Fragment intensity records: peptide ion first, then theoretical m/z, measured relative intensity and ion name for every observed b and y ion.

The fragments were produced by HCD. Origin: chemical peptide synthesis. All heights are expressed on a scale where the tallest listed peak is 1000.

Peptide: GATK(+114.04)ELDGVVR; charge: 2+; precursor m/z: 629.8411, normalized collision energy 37
[787.431,1000] <y_7>|[430.277,680] <y_4>
[658.388,620] <y_6>|[545.304,350] <y_5>
[175.119,200] <y_1>|[1029.569,170] <y_8>
[274.187,90] <y_2>|[515.288,70] <y_8++>
[565.812,50] <y_9++>|[1130.616,50] <y_9>
[129.066,40] <b_2>|[230.114,30] <b_3>
[373.256,30] <y_3>|[472.251,20] <b_4>

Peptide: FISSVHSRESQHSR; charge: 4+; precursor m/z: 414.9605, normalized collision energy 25
[466.227,1000] <y_12+++>|[562.271,190] <y_9++>
[503.922,120] <y_13+++>|[493.742,90] <y_8++>
[375.183,80] <y_9+++>|[698.837,80] <y_12++>
[437.217,70] <y_11+++>|[611.805,70] <y_10++>
[408.206,60] <y_10+++>|[655.321,60] <y_11++>
[261.160,30] <b_2>|[450.226,10] <y_7++>

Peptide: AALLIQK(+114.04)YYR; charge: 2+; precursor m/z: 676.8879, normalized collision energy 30
[984.526,1000] <y_6>|[871.442,910] <y_5>
[256.166,680] <b_3>|[369.250,470] <b_4>
[1097.610,390] <y_7>|[743.383,290] <y_4>
[501.246,200] <y_3>|[338.182,160] <y_2>
[605.851,150] <y_8++>|[492.767,120] <y_6++>
[549.309,120] <y_7++>|[482.334,100] <b_5>
[175.119,90] <y_1>|[1210.694,90] <y_8>
[143.081,80] <b_2>|[436.225,40] <y_5++>

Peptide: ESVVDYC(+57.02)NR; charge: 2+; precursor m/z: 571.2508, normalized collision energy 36
[612.256,1000] <y_4>|[727.283,820] <y_5>
[826.351,550] <y_6>|[449.193,200] <y_3>
[175.119,180] <y_1>|[217.082,180] <b_2>
[925.420,170] <y_7>|[289.162,90] <y_2>
[316.150,60] <b_3>|[1012.452,50] <y_8>

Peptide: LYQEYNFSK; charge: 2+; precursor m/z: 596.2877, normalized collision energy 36
[658.320,1000] <y_5>|[787.362,966] <y_6>
[381.213,876] <y_3>|[495.256,876] <y_4>
[234.145,865] <y_2>|[915.421,674] <y_7>
[147.113,416] <y_1>|[277.155,371] <b_2>
[1078.484,292] <y_8>|[405.213,79] <b_3>
[329.663,34] <y_5++>

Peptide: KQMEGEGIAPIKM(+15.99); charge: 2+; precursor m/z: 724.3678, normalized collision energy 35
[294.148,1000] <y_2>|[504.285,635] <y_4>
[944.451,346] <b_9>|[166.053,212] <y_1>
[575.322,212] <y_5>|[873.413,192] <b_8>
[760.329,154] <b_7>|[257.161,135] <b_2>
[1154.587,115] <b_11>|[388.201,96] <b_3>
[407.232,77] <y_3>|[703.308,77] <b_6>
[517.244,58] <b_4>|[745.428,58] <y_7>
[931.492,58] <y_9>|[1191.575,58] <y_11>
[1041.503,38] <b_10>|[1060.534,38] <y_10>
[574.265,19] <b_5>

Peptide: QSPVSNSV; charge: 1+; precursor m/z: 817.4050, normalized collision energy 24
[602.314,1000] <y_6>|[412.219,180] <b_4>
[406.193,110] <y_4>|[700.326,110] <b_7>
[613.294,100] <b_6>|[499.251,60] <b_5>
[319.161,40] <y_3>|[689.346,30] <y_7>
[205.118,20] <y_2>

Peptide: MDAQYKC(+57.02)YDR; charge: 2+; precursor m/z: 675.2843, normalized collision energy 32
[904.398,1000] <y_6>|[552.251,890] <y_8++>
[613.240,670] <y_4>|[741.335,670] <y_5>
[247.075,640] <b_2>|[175.119,500] <y_1>
[609.764,450] <y_9++>|[318.112,280] <b_3>
[1032.457,230] <y_7>|[446.170,210] <b_4>
[1103.494,190] <y_8>|[453.209,150] <y_3>
[1218.521,130] <y_9>|[516.732,100] <y_7++>
[609.234,80] <b_5>|[290.146,60] <y_2>
[452.703,60] <y_6++>|[1175.450,50] <b_9>
[371.171,40] <y_5++>

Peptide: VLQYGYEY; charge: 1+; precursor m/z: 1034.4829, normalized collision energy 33
[341.218,1000] <b_3>|[213.160,400] <b_2>
[561.303,110] <b_5>|[311.124,100] <y_2>
[504.282,90] <b_4>|[694.272,90] <y_5>
[474.187,70] <y_3>|[724.366,50] <b_6>
[182.081,30] <y_1>|[531.209,30] <y_4>
[822.330,20] <y_6>|[853.409,20] <b_7>

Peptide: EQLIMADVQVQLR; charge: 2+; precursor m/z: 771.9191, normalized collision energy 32
[1059.562,1000] <y_9>|[928.521,550] <y_8>
[258.108,510] <b_2>|[1172.646,390] <y_10>
[371.193,380] <b_3>|[857.484,280] <y_7>
[742.457,270] <y_6>|[1285.730,220] <y_11>
[643.389,140] <y_5>|[175.119,120] <y_1>
[416.262,100] <y_3>|[515.330,80] <y_4>
[484.277,60] <b_4>|[288.203,50] <y_2>
[615.317,20] <b_5>

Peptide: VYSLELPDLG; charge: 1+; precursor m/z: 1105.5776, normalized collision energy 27
[401.203,1000] <y_4>|[592.298,520] <b_5>
[514.287,440] <y_5>|[705.382,400] <b_6>
[350.171,130] <b_3>|[917.461,90] <b_8>
[463.255,80] <b_4>|[1030.546,70] <b_9>
[263.139,60] <b_2>|[189.123,30] <y_2>
[304.150,20] <y_3>|[643.330,20] <y_6>
[802.435,20] <b_7>|[756.414,10] <y_7>

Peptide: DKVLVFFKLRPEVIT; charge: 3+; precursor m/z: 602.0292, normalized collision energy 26
[786.469,1000] <b_13++>|[843.011,852] <b_14++>
[120.066,667] <y_1>|[780.979,444] <y_13++>
[731.445,259] <y_12++>|[244.129,148] <b_2>
[343.198,74] <b_3>|[456.282,74] <b_4>
[555.350,74] <b_5>|[623.887,74] <b_10++>
[736.935,74] <b_12++>|[827.499,74] <y_7>
[674.903,37] <y_11++>|[702.419,37] <b_6>

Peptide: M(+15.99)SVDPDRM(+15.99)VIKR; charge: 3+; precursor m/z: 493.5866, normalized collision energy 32
[515.795,1000] <y_8++>|[573.308,370] <y_9++>
[666.359,200] <y_11++>|[622.843,190] <y_10++>
[175.119,160] <y_1>|[409.755,90] <y_6++>
[235.075,80] <b_2>|[334.143,40] <b_3>
[467.269,40] <y_7++>|[416.298,30] <y_3>
[449.170,30] <b_4>|[303.214,20] <y_2>
[515.366,10] <y_4>